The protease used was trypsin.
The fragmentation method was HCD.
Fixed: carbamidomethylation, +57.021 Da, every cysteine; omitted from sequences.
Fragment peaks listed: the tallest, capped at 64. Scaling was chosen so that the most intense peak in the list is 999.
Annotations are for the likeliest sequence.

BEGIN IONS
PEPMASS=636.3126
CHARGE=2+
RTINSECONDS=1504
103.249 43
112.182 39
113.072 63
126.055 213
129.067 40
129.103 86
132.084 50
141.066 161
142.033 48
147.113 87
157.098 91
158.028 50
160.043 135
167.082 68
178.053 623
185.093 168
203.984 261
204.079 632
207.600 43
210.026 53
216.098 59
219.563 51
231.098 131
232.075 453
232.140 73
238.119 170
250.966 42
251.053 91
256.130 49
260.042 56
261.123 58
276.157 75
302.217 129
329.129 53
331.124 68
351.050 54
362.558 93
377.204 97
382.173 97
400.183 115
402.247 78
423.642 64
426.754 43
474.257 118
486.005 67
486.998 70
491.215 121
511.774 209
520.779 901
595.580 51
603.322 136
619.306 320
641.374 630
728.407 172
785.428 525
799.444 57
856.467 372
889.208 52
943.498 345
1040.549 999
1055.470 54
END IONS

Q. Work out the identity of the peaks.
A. 232.140 = y2, 402.247 = y4, 641.374 = y7, 728.407 = y8, 785.428 = y9, 856.467 = y10, 943.498 = y11, 1040.549 = y12, 520.779 = y12(2+), 232.075 = b2, 329.129 = b3, 511.774 = y12-18(2+), 204.079 = a2, 129.067 = int. AG, 129.103 = int. VG-28, 157.098 = int. VG, 167.082 = int. PS-18, 185.093 = int. PS, 216.098 = int. SAG, 238.119 = int. APS-18, 256.130 = int. APS, 400.183 = int. PSAGS

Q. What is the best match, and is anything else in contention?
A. CAPSAGSPAAAVGR, 99%

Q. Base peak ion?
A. The peak at m/z 1040.549 comes from y12, that is, the last 12 residues (PSAGSPAAAVGR), charge 1+.